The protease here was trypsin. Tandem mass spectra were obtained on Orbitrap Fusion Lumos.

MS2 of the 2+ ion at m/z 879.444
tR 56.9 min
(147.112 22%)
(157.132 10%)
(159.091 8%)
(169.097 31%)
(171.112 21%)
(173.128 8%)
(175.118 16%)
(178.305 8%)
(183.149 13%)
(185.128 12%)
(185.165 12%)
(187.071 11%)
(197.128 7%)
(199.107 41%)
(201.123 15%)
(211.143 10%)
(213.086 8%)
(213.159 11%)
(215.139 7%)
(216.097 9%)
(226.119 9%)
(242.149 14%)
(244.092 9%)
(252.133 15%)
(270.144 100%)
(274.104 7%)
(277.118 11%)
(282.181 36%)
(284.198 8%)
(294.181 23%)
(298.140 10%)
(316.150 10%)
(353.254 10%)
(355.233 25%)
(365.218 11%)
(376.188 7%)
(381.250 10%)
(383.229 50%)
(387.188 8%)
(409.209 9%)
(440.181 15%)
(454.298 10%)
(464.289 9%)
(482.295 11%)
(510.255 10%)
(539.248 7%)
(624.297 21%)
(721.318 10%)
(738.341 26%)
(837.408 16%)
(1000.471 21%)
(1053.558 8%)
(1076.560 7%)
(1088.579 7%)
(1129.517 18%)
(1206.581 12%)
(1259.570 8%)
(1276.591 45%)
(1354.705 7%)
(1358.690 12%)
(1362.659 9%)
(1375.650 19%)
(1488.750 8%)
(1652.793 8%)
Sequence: TPALVFEYVNNTDFK, probability 99%
Neutral mass: 1756.873 Da
Order taken from the database: T1-P2
Annotation:
m/z 270.144: b(3)
m/z 383.229: b(4)
m/z 1276.591: y(10)
m/z 199.107: b(2)
m/z 282.181: PAL internal
m/z 169.097: PA internal
m/z 738.341: y(6)
m/z 355.233: a(4)
m/z 294.181: y(2)
m/z 147.112: y(1)
m/z 624.297: y(5)
m/z 171.112: a(2)
m/z 1000.471: y(8)
m/z 1375.650: y(11)
m/z 1129.517: y(9)
m/z 837.408: y(7)
m/z 252.133: b(3)-H2O
m/z 440.181: FEY internal
m/z 242.149: a(3)
m/z 185.165: LV-CO internal
m/z 185.128: AL internal
m/z 365.218: b(4)-H2O
m/z 482.295: b(5)
m/z 277.118: FE internal
m/z 213.159: LV internal
m/z 381.250: PALV internal
m/z 157.132: AL-CO internal
m/z 721.318: y(6)-NH3
m/z 454.298: a(5)
m/z 510.255: y(4)
m/z 216.097: NT internal
m/z 409.209: y(3)
m/z 464.289: b(5)-H2O
m/z 284.198: ALV internal
m/z 539.248: VFEY internal
m/z 376.188: VFE internal